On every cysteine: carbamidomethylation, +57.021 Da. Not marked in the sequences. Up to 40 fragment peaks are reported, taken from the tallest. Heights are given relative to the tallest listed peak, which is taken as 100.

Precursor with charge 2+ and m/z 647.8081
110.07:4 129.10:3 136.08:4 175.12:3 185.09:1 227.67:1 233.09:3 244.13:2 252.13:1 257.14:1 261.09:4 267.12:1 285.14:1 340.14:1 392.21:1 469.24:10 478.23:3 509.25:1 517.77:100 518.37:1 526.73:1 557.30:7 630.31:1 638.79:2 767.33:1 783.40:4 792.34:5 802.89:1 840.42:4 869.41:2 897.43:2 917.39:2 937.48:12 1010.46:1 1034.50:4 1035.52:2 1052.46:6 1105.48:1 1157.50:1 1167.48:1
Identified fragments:
| m/z | ion |
|---|---|
| 175.12 | y(1)+ +R |
| 557.30 | y(5)+ |
| 783.40 | y(7)+ +PE |
| 392.21 | y(7)++ |
| 840.42 | y(8)+ +G |
| 937.48 | y(9)+ +P |
| 469.24 | y(9)++ |
| 517.77 | y(10)++ +P |
| 261.09 | b(2)+ +EM |
| 509.25 | y(10)-NH3++ |
| 340.14 | b(3)-H2O+ |
| 233.09 | a(2)+ |
| 252.13 | int(PPG) |
| 478.23 | int(PPGPE) |
Proposed sequence: EMPPGPEPPTSR
Reliability: 99%
Calculated mass: 1293.6023 Da | Error: -0.5 ppm | Share of listed intensity explained: 74% | Bonds covered: 6 of 11 | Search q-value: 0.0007 | Protein: Docking protein 3 (DOK3, Q7L591) | Position in protein: 342-353 | Species: Homo sapiens | Precursor neutral mass: 1293.602 Da | Order taken from the database: E1-M2, P6-E7, P8-S11

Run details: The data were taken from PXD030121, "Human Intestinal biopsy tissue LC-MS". The material is from Homo sapiens. Experimental condition: material: colon biopsy tissue; clinical group: severe ulcerative colitis; treatment: none (no infliximab history). Protease used: trypsin. Mass spectrometer: Orbitrap Exploris 480. Fragmentation method: HCD.